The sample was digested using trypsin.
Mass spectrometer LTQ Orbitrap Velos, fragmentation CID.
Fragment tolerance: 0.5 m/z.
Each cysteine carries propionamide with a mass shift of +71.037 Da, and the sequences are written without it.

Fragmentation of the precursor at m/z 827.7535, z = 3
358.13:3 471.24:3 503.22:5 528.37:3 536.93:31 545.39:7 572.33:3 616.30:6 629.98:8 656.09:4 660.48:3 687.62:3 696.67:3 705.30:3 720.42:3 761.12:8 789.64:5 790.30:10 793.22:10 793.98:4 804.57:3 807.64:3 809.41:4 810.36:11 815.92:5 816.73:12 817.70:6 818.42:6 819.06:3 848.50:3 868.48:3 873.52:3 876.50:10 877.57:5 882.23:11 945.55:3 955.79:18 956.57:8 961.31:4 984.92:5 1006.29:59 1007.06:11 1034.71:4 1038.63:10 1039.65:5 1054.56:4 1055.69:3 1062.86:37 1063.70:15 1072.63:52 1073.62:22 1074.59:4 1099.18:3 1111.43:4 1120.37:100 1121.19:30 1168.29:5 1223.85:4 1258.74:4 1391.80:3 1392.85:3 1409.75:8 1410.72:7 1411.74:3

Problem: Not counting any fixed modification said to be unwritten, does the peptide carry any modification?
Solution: No modification to report.

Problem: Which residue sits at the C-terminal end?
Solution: Lysine (K)

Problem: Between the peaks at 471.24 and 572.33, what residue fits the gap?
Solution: Gap of 101.09 observed, consistent with residue mass 101.05 for threonine (T).

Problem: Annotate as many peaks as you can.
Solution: 545.39: y4, 660.48: y5, 876.50: y7, 1072.63: y9, 536.93: y9 2+, 1258.74: y11, 629.98: y11 2+, 687.62: y12 2+, 761.12: y13 2+, 882.23: y15 2+, 955.79: y16 2+, 1006.29: y17 2+, 1062.86: y18 2+, 1120.37: y19 2+, 358.13: b3, 471.24: b4, 572.33: b5, 848.50: b7, 656.09: b11 2+, 1409.75: b12, 705.30: b12 2+, 1168.29: b20 2+, 528.37: y4-NH3, 1054.56: y9-H2O, 877.57: y7 iso1, 1055.69: y9-H2O iso1, 1073.62: y9 iso1, 1410.72: b12 iso1

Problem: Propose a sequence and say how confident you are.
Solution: NKDITFELFDSVPVSEDERIK (99%)

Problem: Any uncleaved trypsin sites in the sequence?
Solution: It contains 2, located after K2 and R19.